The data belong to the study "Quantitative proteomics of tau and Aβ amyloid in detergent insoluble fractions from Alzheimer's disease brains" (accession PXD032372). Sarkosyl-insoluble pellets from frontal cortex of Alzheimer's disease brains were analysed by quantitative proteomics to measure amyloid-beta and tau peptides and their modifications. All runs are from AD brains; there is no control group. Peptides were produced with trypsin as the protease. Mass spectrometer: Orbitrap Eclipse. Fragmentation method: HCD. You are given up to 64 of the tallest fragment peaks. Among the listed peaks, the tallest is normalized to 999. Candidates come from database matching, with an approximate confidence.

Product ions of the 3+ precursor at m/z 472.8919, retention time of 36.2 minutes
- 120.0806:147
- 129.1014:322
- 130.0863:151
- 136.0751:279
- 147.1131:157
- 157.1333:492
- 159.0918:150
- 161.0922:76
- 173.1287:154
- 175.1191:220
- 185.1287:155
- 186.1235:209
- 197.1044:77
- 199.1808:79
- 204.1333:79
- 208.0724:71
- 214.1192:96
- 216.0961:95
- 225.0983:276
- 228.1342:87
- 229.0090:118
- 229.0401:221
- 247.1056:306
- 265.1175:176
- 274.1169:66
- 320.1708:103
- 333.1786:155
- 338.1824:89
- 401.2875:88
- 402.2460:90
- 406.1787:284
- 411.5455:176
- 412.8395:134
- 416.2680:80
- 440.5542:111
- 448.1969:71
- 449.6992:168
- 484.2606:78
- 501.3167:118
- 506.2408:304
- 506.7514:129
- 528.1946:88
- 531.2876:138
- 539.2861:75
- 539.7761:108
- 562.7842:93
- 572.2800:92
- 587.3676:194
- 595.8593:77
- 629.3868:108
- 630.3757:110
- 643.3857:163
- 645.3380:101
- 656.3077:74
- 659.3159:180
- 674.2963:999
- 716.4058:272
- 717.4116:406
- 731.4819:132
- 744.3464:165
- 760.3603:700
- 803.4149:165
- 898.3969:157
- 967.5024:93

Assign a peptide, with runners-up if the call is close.
EYILSHPEDGEK 99%

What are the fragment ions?
| m/z | ion |
|---|---|
| 147.1131 | y1+ |
| 333.1786 | y3+ |
| 448.1969 | y4+ |
| 674.2963 | y6+ |
| 406.1787 | y7++ |
| 898.3969 | y8+ |
| 449.6992 | y8++ |
| 506.2408 | y9++ |
| 562.7842 | y10++ |
| 129.1014 | y1-H2O+ |
| 130.0863 | y1-NH3+ |
| 216.0961 | y4-NH3++ |
| 265.1175 | a2+ |
| 320.1708 | internal LSH-H2O |
| 338.1824 | internal LSH |
| 528.1946 | internal PEDGE |
| 136.0751 | Imm-Y |
Apparently also in the isolation window: AGVSQVLNR/2 at m/z 472.27, with y1+ 175.1191, b3+ 228.1342, y3+ 402.2460, y4+ 501.3167, y6+ 716.4058